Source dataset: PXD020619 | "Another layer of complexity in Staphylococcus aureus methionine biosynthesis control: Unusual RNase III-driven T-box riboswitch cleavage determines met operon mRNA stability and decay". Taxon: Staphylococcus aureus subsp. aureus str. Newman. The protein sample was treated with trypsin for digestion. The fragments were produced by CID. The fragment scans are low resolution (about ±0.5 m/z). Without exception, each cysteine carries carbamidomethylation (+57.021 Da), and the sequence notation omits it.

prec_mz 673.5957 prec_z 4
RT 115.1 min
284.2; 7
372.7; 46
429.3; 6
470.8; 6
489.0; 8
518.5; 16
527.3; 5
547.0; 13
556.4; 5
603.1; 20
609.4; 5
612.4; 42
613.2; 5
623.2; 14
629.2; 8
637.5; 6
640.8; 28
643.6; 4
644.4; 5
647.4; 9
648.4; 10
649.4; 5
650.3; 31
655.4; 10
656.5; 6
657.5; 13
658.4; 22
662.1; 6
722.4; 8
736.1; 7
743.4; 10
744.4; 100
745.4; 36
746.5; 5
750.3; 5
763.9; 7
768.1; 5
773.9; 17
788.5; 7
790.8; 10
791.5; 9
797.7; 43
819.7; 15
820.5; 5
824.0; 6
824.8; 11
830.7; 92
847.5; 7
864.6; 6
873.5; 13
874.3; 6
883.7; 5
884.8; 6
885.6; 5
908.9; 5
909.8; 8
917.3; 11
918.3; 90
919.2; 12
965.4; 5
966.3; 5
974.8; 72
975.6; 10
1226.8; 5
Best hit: TTVANFK[Label:13C(6)15N(2)]DILDGK[Label:13C(6)15N(2)]YDHIPEDAFR[Label:13C(6)15N(4)] (0.99)
Modifications: a heavy SILAC label on K7, a heavy SILAC label on K13 and a heavy SILAC label on R23
Theoretical neutral mass: 2690.3550 Da
Share of listed intensity explained: 64%
Bond coverage: 11 of 22
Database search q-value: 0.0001
Explained peaks:
284.2; 7 (b3-H2O)
372.7; 46 (y6++)
429.3; 6 (y7++)
470.8; 6 (?)
489.0; 8 (?)
518.5; 16 (y4)
527.3; 5 (?)
547.0; 13 (?)
556.4; 5 (b10++)
603.1; 20 (y15+++)
609.4; 5 (?)
612.4; 42 (b16+++)
613.2; 5 (?)
623.2; 14 (?)
629.2; 8 (y5-H2O)
637.5; 6 (?)
640.8; 28 (?)
643.6; 4 (?)
644.4; 5 (?)
647.4; 9 (y5)
648.4; 10 (?)
649.4; 5 (?)
650.3; 31 (b17+++)
655.4; 10 (?)
656.5; 6 (?)
657.5; 13 (?)
658.4; 22 (?)
662.1; 6 (?)
722.4; 8 (?)
736.1; 7 (?)
743.4; 10 (?)
744.4; 100 (y6)
745.4; 36 (y6 isotope)
746.5; 5 (?)
750.3; 5 (?)
763.9; 7 (?)
768.1; 5 (?)
773.9; 17 (y19+++)
788.5; 7 (?)
790.8; 10 (y13++)
791.5; 9 (?)
797.7; 43 (y20+++)
819.7; 15 (?)
820.5; 5 (?)
824.0; 6 (?)
824.8; 11 (?)
830.7; 92 (y21+++)
847.5; 7 (y14++)
864.6; 6 (?)
873.5; 13 (?)
874.3; 6 (?)
883.7; 5 (?)
884.8; 6 (?)
885.6; 5 (?)
908.9; 5 (?)
909.8; 8 (?)
917.3; 11 (?)
918.3; 90 (b16++)
919.2; 12 (?)
965.4; 5 (?)
966.3; 5 (?)
974.8; 72 (b17++)
975.6; 10 (?)
1226.8; 5 (b11)